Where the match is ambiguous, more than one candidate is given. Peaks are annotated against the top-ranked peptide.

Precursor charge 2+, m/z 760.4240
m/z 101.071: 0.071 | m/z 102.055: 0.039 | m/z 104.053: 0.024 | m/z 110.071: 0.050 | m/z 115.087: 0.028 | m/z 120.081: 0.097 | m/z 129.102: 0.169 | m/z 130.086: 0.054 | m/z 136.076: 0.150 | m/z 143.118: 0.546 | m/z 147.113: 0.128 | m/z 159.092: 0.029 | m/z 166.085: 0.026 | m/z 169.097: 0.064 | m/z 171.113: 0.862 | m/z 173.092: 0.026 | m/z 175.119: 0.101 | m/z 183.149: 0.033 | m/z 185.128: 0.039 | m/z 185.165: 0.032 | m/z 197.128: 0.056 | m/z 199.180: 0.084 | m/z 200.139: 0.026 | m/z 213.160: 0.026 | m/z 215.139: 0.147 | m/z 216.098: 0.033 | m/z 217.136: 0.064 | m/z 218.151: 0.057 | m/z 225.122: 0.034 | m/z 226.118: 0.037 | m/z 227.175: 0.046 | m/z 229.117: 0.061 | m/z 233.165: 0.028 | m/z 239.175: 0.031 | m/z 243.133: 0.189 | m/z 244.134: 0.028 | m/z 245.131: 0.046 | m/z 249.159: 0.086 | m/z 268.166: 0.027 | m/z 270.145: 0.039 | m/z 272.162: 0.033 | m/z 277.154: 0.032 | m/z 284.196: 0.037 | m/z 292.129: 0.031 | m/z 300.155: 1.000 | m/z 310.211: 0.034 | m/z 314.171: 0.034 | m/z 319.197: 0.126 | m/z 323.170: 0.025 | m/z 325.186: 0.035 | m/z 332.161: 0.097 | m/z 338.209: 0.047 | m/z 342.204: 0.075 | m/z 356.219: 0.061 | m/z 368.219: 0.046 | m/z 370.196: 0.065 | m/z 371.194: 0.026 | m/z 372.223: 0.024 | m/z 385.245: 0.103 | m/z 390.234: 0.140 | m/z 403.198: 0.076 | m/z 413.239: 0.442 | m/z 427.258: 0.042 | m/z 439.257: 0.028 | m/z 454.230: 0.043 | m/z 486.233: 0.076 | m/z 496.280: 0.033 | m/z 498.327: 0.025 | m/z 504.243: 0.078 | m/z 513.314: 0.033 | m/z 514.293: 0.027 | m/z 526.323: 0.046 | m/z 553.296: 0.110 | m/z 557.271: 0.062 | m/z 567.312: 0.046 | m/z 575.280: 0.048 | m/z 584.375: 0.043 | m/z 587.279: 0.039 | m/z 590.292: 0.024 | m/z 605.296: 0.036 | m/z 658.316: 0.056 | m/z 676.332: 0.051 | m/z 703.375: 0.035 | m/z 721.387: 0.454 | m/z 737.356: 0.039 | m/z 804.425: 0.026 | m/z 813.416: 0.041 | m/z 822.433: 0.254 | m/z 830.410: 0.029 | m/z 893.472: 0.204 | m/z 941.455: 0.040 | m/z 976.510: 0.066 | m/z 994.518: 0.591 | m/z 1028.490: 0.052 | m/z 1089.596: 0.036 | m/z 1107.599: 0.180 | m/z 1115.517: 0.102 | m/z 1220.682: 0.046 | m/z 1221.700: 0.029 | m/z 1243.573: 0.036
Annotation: 102.055 = imm. E, 129.102 = y1-H2O, 130.086 = y1-NH3, 136.076 = imm. Y, 143.118 = a2, 147.113 = y1, 169.097 = internal PA, 171.113 = b2, 173.092 = internal TA, 197.128 = internal IT-H2O, 199.180 = internal LI-CO, 200.139 = y2-H2O, 215.139 = internal IT, 218.151 = y2, 225.122 = internal EL-H2O, 227.175 = internal LI, 229.117 = internal VE, 243.133 = internal EL, 270.145 = internal ATP, 272.162 = a3, 300.155 = b3, 319.197 = y3, 332.161 = internal PAY, 338.209 = internal ELI-H2O, 342.204 = internal VEL, 356.219 = internal ELI, 371.194 = internal TATP, 372.223 = y4-H2O, 385.245 = a4, 390.234 = y4, 403.198 = internal PAYA, 413.239 = b4, 498.327 = a5, 504.243 = internal PAYAT, 526.323 = b5, 553.296 = y5, 575.280 = internal PAYATA, 703.375 = y7-H2O, 721.387 = y7, 804.425 = y8-H2O, 822.433 = y8, 893.472 = y9, 976.510 = y10-H2O, 994.518 = y10, 1089.596 = y11-H2O, 1107.599 = y11, 1220.682 = y12
Candidate sequences:
1. AVELITATPAYATAK (confidence 99%)
Modifications: none
Molecular formula: C69H114N16O22
Mass error: +2.7 ppm
Intensity explained: 76%
Backbone bonds with an ion: 12 of 14
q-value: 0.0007

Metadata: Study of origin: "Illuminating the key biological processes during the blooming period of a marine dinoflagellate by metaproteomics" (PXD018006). organism=Prorocentrum donghaiense. Experimental condition: material: cells (field phytoplankton); setting: coastal sea, dinoflagellate bloom area; extract: tryptic peptides, high-pH reversed-phase fraction. Proteins were digested with trypsin. Recorded with HCD fragmentation (instrument: Q Exactive HF).